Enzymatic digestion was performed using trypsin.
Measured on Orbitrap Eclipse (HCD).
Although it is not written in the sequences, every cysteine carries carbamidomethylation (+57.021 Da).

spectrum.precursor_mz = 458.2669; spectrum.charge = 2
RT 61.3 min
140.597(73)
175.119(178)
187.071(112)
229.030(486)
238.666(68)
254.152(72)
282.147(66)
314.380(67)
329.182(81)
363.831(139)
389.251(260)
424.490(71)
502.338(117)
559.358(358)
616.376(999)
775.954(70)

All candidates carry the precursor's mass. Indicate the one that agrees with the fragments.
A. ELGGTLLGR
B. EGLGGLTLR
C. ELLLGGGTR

B

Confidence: very strong
What each peak is: 175.119 = y(1), 187.071 = b(2), 282.147 = b(3)-H2O, 329.182 = internal GGLT, 389.251 = y(3), 502.338 = y(4), 559.358 = y(5), 616.376 = y(6)